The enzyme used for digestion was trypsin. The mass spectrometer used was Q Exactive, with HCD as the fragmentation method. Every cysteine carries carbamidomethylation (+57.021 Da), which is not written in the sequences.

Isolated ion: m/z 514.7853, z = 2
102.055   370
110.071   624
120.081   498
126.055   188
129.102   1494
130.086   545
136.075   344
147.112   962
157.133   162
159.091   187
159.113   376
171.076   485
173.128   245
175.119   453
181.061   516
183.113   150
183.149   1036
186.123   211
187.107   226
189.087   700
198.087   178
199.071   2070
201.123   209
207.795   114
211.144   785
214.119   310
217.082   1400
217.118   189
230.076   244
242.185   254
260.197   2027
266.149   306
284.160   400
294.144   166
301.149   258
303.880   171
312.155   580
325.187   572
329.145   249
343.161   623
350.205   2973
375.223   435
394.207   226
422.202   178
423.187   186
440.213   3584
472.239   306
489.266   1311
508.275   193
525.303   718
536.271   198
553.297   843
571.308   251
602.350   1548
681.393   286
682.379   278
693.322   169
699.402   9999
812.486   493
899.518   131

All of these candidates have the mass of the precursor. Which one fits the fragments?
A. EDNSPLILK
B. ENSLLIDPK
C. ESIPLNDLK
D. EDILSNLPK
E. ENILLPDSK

Answer: C (ESIPLNDLK).

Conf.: 99%
Annotation: 147.112 (y1), 260.197 (y2), 375.223 (y3), 489.266 (y4), 602.350 (y5), 699.402 (y6), 350.205 (y6(2+)), 812.486 (y7), 899.518 (y8), 217.082 (b2), 129.102 (y1-H2O), 130.086 (y1-NH3), 242.185 (y2-H2O), 472.239 (y4-NH3), 681.393 (y6-H2O), 682.379 (y6-NH3), 199.071 (b2-H2O), 312.155 (b3-H2O), 102.055 (a1), 189.087 (a2), 173.128 (internal-SI-CO), 183.113 (internal-SI-H2O), 183.149 (internal-IP-CO), 201.123 (internal-SI), 211.144 (internal-IP), 230.076 (internal-ND), 325.187 (internal-PLN), 343.161 (internal-LND), 440.213 (internal-PLND), 553.297 (internal-PLNDL)